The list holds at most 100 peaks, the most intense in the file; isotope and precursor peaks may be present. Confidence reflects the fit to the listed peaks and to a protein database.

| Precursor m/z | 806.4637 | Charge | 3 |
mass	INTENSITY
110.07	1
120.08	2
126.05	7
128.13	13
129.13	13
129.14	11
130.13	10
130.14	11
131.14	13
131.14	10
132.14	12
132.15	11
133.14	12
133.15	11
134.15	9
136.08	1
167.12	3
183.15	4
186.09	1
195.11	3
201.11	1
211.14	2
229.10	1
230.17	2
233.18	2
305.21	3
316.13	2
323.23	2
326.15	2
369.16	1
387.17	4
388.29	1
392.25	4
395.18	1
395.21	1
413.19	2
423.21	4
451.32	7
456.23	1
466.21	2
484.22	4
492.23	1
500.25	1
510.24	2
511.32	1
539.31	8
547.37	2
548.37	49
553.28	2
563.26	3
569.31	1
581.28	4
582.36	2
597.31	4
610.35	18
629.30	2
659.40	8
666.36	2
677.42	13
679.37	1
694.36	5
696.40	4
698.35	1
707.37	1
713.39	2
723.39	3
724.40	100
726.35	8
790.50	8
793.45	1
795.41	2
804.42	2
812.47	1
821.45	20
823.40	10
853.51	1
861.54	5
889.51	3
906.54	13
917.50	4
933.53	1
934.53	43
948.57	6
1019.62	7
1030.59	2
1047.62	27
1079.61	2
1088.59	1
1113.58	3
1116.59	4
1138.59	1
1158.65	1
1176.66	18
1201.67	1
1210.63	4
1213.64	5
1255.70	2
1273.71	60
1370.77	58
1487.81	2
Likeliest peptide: (+304.21)-SFANPLLPPPMSAIEPK(+304.21)
Posterior probability: 99%
PTMs: a TMTpro tag on the N-terminus and a TMTpro tag on K17; Chemical formula: C100[13C]14H183N21[15N]4O29S; Mass error: +0.3 ppm; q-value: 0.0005; Protein match: Netrin receptor DCC (Dcc, Q63155); Species: Rattus norvegicus; Neutral mass: 2416.369 Da; Order taken from the database: none
Peak annotations: 451.32 is y1, 548.37 is y2, 677.42 is y3, 790.50 is y4, 861.54 is y5, 948.57 is y6, 1079.61 is y7, 1176.66 is y8, 1273.71 is y9, 1370.77 is y10, 392.25 is b1, 539.31 is b2, 610.35 is b3, 724.40 is b4, 821.45 is b5, 934.53 is b6, 1047.62 is b7, 659.40 is y3-H2O, 1158.65 is y8-H2O, 1255.70 is y9-H2O, 707.37 is b4-NH3, 804.42 is b5-NH3, 917.50 is b6-NH3, 1030.59 is b7-NH3, 511.32 is a2, 582.36 is a3, 696.40 is a4, 793.45 is a5, 906.54 is a6, 1019.62 is a7, 167.12 is internal PP-CO, 183.15 is internal PL-CO, 186.09 is internal AN, 195.11 is internal PP, 201.11 is internal PM-CO, 211.14 is internal PL, 229.10 is internal PM, 316.13 is internal PMS, 326.15 is internal PPM, 387.17 is internal PMSA, 413.19 is internal PPMS, 423.21 is internal PPPM, 484.22 is internal PPMSA, 500.25 is internal PMSAI, 510.24 is internal PPPMS, 581.28 is internal PPPMSA, 597.31 is internal PPMSAI, 629.30 is internal PMSAIE, 120.08 is Imm-F, 305.21 is cleaved tag, 128.13 is tag reporter, 129.13 is tag reporter, 129.14 is tag reporter, 130.13 is tag reporter, 130.14 is tag reporter, 131.14 is tag reporter, 131.14 is tag reporter, 132.14 is tag reporter, 132.15 is tag reporter, 133.14 is tag reporter, 133.15 is tag reporter, 134.15 is tag reporter

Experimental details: Biological source: Rattus norvegicus. Conditions of this sample: material: hippocampus; time: aged (70 weeks old at start); tmt mix: ethanol gavage and water gavage rats; fraction: 5. Cleaved with trypsin. Instrument of acquisition: Q Exactive HF.